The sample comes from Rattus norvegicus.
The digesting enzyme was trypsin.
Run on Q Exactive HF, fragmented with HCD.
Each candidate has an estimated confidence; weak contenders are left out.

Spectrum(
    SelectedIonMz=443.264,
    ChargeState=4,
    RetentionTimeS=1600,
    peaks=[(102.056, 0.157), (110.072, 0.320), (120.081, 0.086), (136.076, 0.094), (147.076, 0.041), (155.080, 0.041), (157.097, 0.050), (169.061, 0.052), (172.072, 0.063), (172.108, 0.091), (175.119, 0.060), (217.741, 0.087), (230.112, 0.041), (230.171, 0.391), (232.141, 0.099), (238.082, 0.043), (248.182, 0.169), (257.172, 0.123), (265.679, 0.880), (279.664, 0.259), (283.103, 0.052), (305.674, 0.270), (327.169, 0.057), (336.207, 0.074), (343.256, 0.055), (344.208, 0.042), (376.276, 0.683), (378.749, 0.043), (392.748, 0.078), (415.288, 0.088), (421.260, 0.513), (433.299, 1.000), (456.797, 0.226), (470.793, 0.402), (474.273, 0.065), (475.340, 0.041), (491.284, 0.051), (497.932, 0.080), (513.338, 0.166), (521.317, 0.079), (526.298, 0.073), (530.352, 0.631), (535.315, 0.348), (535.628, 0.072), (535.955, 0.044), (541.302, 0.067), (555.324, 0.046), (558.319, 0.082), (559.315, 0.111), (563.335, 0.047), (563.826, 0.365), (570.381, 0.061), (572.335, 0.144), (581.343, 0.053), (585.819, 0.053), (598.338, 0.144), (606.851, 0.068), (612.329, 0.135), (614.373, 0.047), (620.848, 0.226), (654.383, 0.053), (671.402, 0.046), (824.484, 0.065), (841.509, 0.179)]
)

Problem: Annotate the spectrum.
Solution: 376.276 (y1+ +K[TMT6plex]), 433.299 (y2+ +G), 530.352 (y3+ +P), 265.679 (y3++), 558.319 (b3+ +[TMT6plex]-RGD), 279.664 (b3++), 671.402 (b4+ +I), 336.207 (b4++), 392.748 (b5++ +I), 841.509 (b6+ +G), 421.260 (b6++), 470.793 (b7++ +V), 535.315 (b8++ +E), 563.826 (b9++ +G), 620.848 (b10++ +N), 415.288 (y2-H2O+), 654.383 (b4-NH3+), 824.484 (b6-NH3+), 612.329 (b10-NH3++), 155.080 (internal PG), 157.097 (internal GV), 172.072 (internal GN), 102.056 (imm. E), 230.171 (tag ion)

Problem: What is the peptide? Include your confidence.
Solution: [TMT6plex]-RGDIIGVEGNPGK[TMT6plex], secure, 99%

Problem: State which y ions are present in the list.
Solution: y1, y2 and y3.

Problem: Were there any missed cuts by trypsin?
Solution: 1 found, after R1.

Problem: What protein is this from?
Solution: Lysine--tRNA ligase (Kars1, Q5XIM7), residues 207 to 219 (not unique: other genes encoding it, 1).